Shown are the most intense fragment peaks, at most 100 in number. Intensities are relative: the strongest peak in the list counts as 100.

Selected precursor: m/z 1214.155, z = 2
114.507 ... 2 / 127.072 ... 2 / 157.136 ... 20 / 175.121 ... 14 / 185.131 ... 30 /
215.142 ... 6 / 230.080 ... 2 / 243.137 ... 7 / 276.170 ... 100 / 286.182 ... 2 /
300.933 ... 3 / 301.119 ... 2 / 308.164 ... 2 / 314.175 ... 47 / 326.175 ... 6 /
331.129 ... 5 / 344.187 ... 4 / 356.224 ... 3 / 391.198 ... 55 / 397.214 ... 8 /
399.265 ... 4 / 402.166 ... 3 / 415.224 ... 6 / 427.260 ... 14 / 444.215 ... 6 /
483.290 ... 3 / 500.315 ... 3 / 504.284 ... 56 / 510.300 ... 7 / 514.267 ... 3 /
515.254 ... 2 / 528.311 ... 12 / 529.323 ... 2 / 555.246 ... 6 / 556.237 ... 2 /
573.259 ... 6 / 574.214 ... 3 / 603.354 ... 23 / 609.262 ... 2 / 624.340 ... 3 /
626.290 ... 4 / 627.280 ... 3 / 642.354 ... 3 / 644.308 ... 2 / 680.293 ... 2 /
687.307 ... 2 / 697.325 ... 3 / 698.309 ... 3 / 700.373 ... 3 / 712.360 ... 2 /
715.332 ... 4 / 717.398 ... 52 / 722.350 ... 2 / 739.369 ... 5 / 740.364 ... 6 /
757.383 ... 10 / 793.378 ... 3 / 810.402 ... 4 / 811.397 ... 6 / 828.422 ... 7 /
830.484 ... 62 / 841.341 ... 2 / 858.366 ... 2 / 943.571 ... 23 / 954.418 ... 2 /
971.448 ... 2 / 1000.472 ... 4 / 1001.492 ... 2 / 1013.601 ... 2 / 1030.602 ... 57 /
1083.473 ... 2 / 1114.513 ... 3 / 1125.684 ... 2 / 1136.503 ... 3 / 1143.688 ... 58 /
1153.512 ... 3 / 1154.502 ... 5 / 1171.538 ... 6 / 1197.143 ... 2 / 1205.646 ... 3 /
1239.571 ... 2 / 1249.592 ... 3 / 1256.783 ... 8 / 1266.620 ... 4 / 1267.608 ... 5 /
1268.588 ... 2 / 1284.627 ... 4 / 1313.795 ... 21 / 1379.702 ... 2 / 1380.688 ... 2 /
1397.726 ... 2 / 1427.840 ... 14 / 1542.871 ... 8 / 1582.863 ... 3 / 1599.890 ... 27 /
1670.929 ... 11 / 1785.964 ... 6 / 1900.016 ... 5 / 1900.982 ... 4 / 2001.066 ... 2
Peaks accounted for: 175.121 y1 | 276.170 y2 | 391.198 y3 | 504.284 y4 | 603.354 y5 | 717.398 y6 | 830.484 y7 | 943.571 y8 | 1030.602 y9 | 1143.688 y10 | 1256.783 y11 | 1313.795 y12 | 1427.840 y13 | 1542.871 y14 | 1599.890 y15 | 1670.929 y16 | 1785.964 y17 | 1900.016 y18 | 2001.066 y19 | 185.131 b2 | 314.175 b3 | 427.260 b4 | 528.311 b5 | 642.354 b6 | 757.383 b7 | 828.422 b8 | 1000.472 b10 | 1114.513 b11 | 1171.538 b12 | 1284.627 b13 | 700.373 y6-NH3 | 1125.684 y10-H2O | 1582.863 y15-NH3 | 510.300 b5-H2O | 624.340 b6-H2O | 739.369 b7-H2O | 811.397 b8-NH3 | 1154.502 b12-NH3 | 1266.620 b13-H2O | 1267.608 b13-NH3 | 1379.702 b14-H2O | 1380.688 b14-NH3 | 157.136 a2 | 286.182 a3 | 399.265 a4 | 500.315 a5 | 1205.646 p-NH3²⁺ | 215.142 int. LT | 230.080 int. ND | 243.137 int. IE | 301.119 int. NDA | 326.175 int. ELT-H2O | 331.129 int. TND | 344.187 int. ELT | 356.224 int. IEL | 402.166 int. TNDA | 444.215 int. LTND
Rank 1: AIELTNDAGDNGILSILNVIDTR, 0.99
Modified residues: none
Monoisotopic mass: 2426.2653 Da
Explained intensity: 87%
Source protein: Universal stress protein (KII88_08655, A0AB35G1F1)
Residues: 25-47
Neutral mass: 2426.295 Da
Order not shown by the fragments: A1-I2

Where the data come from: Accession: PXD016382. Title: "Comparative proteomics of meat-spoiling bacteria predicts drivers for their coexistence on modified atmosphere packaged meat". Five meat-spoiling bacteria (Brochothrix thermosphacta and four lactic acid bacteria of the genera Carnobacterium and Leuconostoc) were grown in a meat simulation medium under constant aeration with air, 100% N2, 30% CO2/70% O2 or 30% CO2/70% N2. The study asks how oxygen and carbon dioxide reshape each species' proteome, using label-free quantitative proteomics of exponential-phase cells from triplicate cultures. The protease here was trypsin. Instrument = Q Exactive HF-X; fragmentation = HCD.